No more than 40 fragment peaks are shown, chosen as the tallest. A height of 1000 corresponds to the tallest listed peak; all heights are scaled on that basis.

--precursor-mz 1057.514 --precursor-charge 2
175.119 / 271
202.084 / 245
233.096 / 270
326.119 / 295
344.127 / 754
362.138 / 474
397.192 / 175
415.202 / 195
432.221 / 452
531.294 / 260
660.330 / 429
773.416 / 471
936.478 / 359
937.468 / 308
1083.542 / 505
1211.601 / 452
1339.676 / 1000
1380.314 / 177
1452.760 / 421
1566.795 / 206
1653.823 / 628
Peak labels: y1 +R 175.119; y3 +QE 432.221; y4 +V 531.294; y5 +E 660.330; y6 +L 773.416; y7 +Y 936.478; y8 +F 1083.542; y9 +Q 1211.601; y10 +Q 1339.676; y11 +I 1452.760; y12 +N 1566.795; y13 +S 1653.823; b3 +EMT 362.138; b3-H2O 344.127; a2 233.096; int. SN 202.084
Candidate sequences:
1) EMTVSNIQQFYLEVQER (prob. 0.99)
PTMs: none; Share of listed intensity explained: 86%; Bond coverage: 13 of 16; Neutral mass: 2113.013 Da; Residues the ladder does not order: E1-T3, Q15-E16

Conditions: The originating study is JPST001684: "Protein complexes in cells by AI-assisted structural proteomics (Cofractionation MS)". The sample originates from Bacillus subtilis subsp. subtilis str. 168. Recorded for this sample: strain: 168. Protein digestion was performed with trypsin. Note that the instrument was Q Exactive.